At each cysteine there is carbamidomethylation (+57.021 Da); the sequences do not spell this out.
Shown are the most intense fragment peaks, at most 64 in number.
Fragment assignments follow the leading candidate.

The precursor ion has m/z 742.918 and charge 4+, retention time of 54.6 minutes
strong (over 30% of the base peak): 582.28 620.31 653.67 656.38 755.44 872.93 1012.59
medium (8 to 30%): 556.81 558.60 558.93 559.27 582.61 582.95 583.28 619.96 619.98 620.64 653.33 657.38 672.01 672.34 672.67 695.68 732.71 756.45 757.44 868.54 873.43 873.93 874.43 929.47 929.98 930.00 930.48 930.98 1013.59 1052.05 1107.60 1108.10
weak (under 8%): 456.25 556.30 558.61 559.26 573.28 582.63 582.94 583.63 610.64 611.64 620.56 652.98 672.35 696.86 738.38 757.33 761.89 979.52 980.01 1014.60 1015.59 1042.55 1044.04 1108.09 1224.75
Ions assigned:
559.27  y5
656.38  y6
755.44  y7
868.54  y8
1012.59  y10
556.30  y11^2
1224.75  y12
558.93  b14^3
872.93  b15^2
582.28  b15^3
929.47  b16^2
620.31  b16^3
653.33  b17^3
672.34  b18^3
1107.60  b20^2
456.25  b4-18
657.38  y6 isotope
756.45  y7 isotope
1013.59  y10 isotope
Best hit: MRVSEVFHARLSM[Oxidation]LAIVGSIVPELLGK, probability 45% or M[Oxidation]RVSEVFHARLSMLAIVGSIVPELLGK, probability 45%

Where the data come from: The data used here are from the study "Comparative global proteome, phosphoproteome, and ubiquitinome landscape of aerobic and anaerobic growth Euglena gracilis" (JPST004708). Sampled organism(s): Euglena gracilis. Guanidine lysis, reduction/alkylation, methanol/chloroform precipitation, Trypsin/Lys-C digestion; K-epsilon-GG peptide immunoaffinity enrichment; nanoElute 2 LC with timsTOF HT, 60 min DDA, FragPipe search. Conditions of this sample: strain: NIES-48; material: cells; treatment: aerobic; medium: nitrogen-free modified Cramer-Myers medium pH 3.5; extract: K-epsilon-GG ubiquitin remnant peptide enrichment; method: timsTOF HT, 60 min gradient, DDA. Protein digestion was performed with trypsin. Fragment tolerance: 0.5 m/z.